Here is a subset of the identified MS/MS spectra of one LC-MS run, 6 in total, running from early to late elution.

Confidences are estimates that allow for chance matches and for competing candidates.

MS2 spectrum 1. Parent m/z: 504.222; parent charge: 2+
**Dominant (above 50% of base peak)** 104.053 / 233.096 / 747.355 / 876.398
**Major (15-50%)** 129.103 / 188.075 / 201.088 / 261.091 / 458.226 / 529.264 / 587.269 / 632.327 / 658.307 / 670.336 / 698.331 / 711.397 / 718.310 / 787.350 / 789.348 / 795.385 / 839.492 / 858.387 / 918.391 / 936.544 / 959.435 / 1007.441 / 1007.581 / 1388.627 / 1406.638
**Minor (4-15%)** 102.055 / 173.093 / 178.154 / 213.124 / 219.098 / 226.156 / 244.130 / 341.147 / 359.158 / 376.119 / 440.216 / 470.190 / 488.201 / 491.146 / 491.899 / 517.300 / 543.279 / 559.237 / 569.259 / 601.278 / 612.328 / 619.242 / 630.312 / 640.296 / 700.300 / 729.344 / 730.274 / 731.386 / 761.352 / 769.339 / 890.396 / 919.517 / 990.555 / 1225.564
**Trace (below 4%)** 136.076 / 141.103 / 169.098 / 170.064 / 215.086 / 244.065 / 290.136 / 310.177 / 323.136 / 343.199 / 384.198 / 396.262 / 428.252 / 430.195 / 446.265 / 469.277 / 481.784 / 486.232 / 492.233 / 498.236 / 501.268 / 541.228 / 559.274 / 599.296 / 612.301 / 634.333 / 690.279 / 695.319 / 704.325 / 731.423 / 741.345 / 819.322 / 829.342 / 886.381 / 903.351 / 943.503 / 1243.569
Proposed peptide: MEDDKVAEA
Assignment confidence: near certain, 99%
Other contenders: none in contention
Formula: C40H66N10O18S
Order not fixed by the main ion series: none
Fragment annotation:
- 219.098: y2
- 290.136: y3
- 517.300: y5
- 632.327: y6
- 747.355: y7
- 876.398: y8
- 261.091: b2
- 376.119: b3
- 491.146: b4
- 619.242: b5
- 718.310: b6
- 789.348: b7
- 918.391: b8
- 201.088: y2-H2O
- 729.344: y7-H2O
- 858.387: y8-H2O
- 700.300: b6-H2O
- 233.096: a2
- 761.352: a7
- 890.396: a8
- 1007.441: prec
- 244.130: int(DK)
- 343.199: int(DKV)
- 359.158: int(DDK)
- 428.252: int(KVAE)
- 458.226: int(DDKV)
- 488.201: int(EDDK)
- 102.055: imm. E
- 104.053: imm. M

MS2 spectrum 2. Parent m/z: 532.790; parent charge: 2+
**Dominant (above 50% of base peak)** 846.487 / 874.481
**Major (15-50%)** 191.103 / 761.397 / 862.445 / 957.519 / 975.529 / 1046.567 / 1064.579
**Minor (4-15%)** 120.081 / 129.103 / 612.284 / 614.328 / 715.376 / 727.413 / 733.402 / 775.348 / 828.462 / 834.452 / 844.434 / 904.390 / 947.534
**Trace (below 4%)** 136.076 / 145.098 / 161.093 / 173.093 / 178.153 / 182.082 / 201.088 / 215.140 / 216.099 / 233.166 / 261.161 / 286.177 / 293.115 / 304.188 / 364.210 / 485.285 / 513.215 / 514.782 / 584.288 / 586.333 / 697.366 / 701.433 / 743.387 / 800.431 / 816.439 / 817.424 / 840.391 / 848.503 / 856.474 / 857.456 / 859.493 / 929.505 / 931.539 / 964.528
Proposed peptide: KRAEEFLTA
Assignment confidence: near certain, 99%
Other contenders: none in contention
Formula: C47H77N13O15
Order not fixed by the main ion series: K1-E4
Fragment annotation:
- 191.103: y2
- 304.188: y3
- 485.285: b4
- 614.328: b5
- 761.397: b6
- 874.481: b7
- 975.529: b8
- 173.093: y2-H2O
- 286.177: y3-H2O
- 743.387: b6-H2O
- 856.474: b7-H2O
- 857.456: b7-NH3
- 957.519: b8-H2O
- 586.333: a5
- 733.402: a6
- 846.487: a7
- 947.534: a8
- 1064.579: prec
- 201.088: int(AE)
- 215.140: int(LT)
- 233.166: int(FL-CO)
- 261.161: int(FL)
- 120.081: imm. F

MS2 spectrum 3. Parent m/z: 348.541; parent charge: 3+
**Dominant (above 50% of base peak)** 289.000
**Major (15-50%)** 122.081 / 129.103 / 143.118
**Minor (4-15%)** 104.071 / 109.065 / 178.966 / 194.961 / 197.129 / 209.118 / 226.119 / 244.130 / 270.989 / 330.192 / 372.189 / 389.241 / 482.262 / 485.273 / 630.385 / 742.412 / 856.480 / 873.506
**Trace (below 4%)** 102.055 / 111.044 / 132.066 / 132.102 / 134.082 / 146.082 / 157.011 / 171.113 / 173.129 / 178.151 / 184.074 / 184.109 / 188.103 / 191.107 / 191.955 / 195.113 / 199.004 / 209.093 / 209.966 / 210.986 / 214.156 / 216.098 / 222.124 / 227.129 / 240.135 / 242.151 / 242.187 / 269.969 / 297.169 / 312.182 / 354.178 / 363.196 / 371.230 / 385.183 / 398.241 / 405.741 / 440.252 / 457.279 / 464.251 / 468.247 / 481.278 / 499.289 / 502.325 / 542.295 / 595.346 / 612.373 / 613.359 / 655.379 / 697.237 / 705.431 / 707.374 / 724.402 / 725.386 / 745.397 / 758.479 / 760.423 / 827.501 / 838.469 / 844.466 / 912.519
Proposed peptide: GLDKQIKEI
Assignment confidence: near certain, 99%
Other contenders: none in contention
Formula: C46H82N12O15
Order not fixed by the main ion series: G1-L2, K7-E8
Fragment annotation:
- 132.102: y1
- 389.241: y3
- 502.325: y4
- 630.385: y5
- 758.479: y6
- 873.506: y7
- 171.113: b2
- 542.295: b5
- 655.379: b6
- 912.519: b8
- 371.230: y3-H2O
- 612.373: y5-H2O
- 613.359: y5-NH3
- 856.480: y7-NH3
- 143.118: a2
- 102.055: imm. E

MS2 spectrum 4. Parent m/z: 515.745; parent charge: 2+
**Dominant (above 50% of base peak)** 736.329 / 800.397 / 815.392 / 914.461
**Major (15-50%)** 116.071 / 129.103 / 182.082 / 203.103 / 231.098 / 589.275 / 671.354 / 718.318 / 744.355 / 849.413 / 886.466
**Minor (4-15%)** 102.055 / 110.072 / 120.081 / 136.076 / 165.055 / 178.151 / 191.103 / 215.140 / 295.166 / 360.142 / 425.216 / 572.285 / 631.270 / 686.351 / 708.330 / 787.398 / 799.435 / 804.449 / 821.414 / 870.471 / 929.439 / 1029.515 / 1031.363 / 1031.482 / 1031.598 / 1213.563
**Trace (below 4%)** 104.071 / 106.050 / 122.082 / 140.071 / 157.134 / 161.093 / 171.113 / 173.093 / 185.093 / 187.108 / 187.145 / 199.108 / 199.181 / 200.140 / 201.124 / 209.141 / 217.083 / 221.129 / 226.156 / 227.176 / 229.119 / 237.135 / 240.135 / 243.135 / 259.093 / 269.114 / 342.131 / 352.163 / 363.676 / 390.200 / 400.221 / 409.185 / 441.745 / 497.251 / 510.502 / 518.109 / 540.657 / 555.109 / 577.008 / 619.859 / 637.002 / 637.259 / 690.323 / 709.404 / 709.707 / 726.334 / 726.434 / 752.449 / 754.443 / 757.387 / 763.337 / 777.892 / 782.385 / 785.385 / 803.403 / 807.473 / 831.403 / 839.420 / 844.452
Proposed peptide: TEEVFRSY
Assignment confidence: near certain, 99%
Other contenders: none in contention
Formula: C46H67N11O16
Order not fixed by the main ion series: none
Fragment annotation:
- 182.082: y1
- 269.114: y2
- 425.216: y3
- 572.285: y4
- 671.354: y5
- 800.397: y6
- 929.439: y7
- 231.098: b2
- 360.142: b3
- 849.413: b7
- 782.385: y6-H2O
- 342.131: b3-H2O
- 831.403: b7-H2O
- 203.103: a2
- 821.414: a7
- 102.055: imm. E
- 120.081: imm. F
- 136.076: imm. Y

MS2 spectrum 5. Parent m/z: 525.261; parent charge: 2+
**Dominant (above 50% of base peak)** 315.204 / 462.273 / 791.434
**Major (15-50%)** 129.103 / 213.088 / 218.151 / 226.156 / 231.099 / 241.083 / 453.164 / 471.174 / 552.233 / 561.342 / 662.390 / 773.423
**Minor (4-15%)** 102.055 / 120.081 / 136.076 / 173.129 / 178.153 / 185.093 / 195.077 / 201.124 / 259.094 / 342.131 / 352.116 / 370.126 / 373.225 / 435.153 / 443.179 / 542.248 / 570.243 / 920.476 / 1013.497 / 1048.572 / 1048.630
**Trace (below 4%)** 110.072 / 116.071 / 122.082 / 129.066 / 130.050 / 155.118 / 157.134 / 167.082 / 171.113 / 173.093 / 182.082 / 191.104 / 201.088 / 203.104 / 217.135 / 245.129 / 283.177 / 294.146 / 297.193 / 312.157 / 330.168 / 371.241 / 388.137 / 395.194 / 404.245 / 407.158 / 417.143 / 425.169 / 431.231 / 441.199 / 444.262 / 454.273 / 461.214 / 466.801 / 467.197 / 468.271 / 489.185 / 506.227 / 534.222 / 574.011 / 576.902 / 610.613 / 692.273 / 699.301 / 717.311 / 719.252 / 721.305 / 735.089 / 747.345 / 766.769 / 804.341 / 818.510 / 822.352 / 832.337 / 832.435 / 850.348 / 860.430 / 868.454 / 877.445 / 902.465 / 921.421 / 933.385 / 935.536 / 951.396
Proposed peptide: EEETVFPKA
Assignment confidence: near certain, 99%
Other contenders: none in contention
Formula: C47H72N10O17
Order not fixed by the main ion series: K8-A9
Fragment annotation:
- 218.151: y2
- 315.204: y3
- 462.273: y4
- 561.342: y5
- 662.390: y6
- 791.434: y7
- 920.476: y8
- 259.094: b2
- 388.137: b3
- 489.185: b4
- 201.124: y2-NH3
- 297.193: y3-H2O
- 444.262: y4-H2O
- 773.423: y7-H2O
- 902.465: y8-H2O
- 241.083: b2-H2O
- 370.126: b3-H2O
- 471.174: b4-H2O
- 570.243: b5-H2O
- 717.311: b6-H2O
- 102.055: a1
- 231.099: a2
- 217.135: int(FP-CO)
- 226.156: int(PK)
- 245.129: int(FP)
- 312.157: int(ETV-H2O)
- 330.168: int(ETV)
- 373.225: int(FPK)
- 120.081: imm. F

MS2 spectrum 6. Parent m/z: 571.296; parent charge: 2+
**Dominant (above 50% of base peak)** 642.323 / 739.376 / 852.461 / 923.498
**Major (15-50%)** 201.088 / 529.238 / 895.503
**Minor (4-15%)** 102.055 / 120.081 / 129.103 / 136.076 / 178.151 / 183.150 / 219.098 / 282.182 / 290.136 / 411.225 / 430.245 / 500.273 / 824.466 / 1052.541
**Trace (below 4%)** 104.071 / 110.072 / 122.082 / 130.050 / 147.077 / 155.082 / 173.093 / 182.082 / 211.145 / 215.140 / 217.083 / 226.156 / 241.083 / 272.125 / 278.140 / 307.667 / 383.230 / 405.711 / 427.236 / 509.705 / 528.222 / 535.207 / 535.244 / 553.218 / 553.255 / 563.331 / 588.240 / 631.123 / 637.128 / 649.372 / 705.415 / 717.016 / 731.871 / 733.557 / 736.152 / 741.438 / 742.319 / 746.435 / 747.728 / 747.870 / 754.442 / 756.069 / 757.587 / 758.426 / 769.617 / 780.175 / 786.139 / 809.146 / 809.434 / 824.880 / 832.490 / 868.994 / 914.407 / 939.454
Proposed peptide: REQDLPLAEA
Assignment confidence: near certain, 99%
Other contenders: none in contention
Formula: C48H80N14O18
Order not fixed by the main ion series: R1-D4
Fragment annotation:
- 219.098: y2
- 290.136: y3
- 500.273: y5
- 529.238: b4
- 642.323: b5
- 739.376: b6
- 852.461: b7
- 923.498: b8
- 1052.541: b9
- 201.088: y2-H2O
- 272.125: y3-H2O
- 824.466: a7
- 895.503: a8
- 183.150: int(LP-CO)
- 211.145: int(LP)
- 282.182: int(PLA)
- 411.225: int(PLAE)
- 102.055: imm. E

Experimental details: The sample comes from Homo sapiens. Immunopeptidomics of HLA class I peptides from HCT116 colon cancer cells treated with the PRMT5 inhibitor T1-44 or DMSO vehicle. The aim is to find retained-intron-derived peptides presented on MHC class I after PRMT5 inhibition. Recorded for this sample: strain: HCT116; material: colon cancer cells. Data were acquired on peptides that had not been treated with a protease. Measured on Orbitrap Fusion Lumos.